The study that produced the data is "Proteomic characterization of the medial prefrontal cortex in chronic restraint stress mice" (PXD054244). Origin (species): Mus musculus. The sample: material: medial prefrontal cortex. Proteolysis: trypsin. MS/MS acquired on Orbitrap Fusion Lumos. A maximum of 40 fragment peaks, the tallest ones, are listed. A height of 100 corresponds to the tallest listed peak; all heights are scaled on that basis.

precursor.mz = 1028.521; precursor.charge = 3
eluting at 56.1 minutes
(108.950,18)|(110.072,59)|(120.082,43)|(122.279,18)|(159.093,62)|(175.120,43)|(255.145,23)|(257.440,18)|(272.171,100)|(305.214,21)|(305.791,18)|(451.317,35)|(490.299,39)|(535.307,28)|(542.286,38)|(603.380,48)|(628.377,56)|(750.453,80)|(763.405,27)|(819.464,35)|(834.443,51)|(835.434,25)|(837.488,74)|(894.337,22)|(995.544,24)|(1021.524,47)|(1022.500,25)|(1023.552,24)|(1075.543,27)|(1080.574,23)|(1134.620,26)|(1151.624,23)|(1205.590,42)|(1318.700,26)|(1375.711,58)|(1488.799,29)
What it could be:
* [TMTpro]-GQLFSWGAGSDGQLGLMTTEDSVAVPR (99%)
Modified residues: a TMTpro tag on the N-terminus
Chemical formula: C128[13C]7H212N34[15N]2O44S
Monoisotopic mass: 3082.5354 Da
Matched intensity: 66%
Cleavages seen: 14 of 26
Protein: Hect domain and RLD 3 (Herc3, A6H6S0)
Taxon: Mus musculus
Precursor neutral mass: 3082.541 Da
Order not fixed by the main ion series: G1-Q2, G9-Q13, M17-D21, S22-V25
Ions assigned:
175.12: y(1) +R
272.17: y(2) +P
628.38: y(6)
1205.59: y(11)
1318.70: y(12) +L
1375.71: y(13) +G
1488.80: y(14) +L
490.30: b(2) +[TMTpro]-GQ
603.38: b(3) +L
750.45: b(4) +F
837.49: b(5) +S
1023.55: b(6) +W
1080.57: b(7) +G
1151.62: b(8) +A
255.15: y(2)-17
819.46: b(5)-18
1134.62: b(8)-17
1022.50: precursor-18(3+)
120.08: immonium F
159.09: immonium W
305.21: cleaved tag